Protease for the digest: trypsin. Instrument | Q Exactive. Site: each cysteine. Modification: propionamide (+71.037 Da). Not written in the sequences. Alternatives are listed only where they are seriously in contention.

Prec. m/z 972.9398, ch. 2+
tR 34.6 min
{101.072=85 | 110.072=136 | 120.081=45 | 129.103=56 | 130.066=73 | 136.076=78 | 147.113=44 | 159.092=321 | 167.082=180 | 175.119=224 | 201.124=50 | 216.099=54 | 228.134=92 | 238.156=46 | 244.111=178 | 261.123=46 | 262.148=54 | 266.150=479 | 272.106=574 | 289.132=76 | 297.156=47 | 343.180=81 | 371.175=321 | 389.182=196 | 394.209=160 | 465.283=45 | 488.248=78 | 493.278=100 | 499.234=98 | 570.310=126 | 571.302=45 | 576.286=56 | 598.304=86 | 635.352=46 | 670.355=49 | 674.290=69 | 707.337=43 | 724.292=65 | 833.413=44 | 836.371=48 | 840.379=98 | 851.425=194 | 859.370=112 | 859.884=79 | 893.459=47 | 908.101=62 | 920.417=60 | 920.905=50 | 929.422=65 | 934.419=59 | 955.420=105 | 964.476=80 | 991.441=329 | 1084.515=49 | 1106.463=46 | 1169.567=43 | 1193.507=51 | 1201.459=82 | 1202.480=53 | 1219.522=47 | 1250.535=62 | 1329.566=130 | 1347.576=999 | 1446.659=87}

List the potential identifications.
{"AGVPCVPGSDGPLTDDMDK": "high, 99%"}

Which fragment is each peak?
1347.576 -> y13, 991.441 -> y9, 371.175 -> internal-VPC, 1329.566 -> y13-H2O, 570.310 -> a6, 859.370 -> y16^2, 499.234 -> b5, 228.134 -> b3, 1446.659 -> y14, 598.304 -> b6, 101.072 -> a2, 674.290 -> y13^2, 724.292 -> y6, 1250.535 -> y12, 934.419 -> y8, 129.103 -> y1-H2O, 1193.507 -> y11, 1106.463 -> y10, 147.113 -> y1

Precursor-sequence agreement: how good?
m/z calculated: 972.9375. Resulting error: +2.3 ppm.

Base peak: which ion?
m/z 1347.576 = y13; the last 13 residues (PGSDGPLTDDMDK), charge 1+.

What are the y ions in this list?
y1, y6, y8, y9, y10, y11, y12, y13, y14 and y16.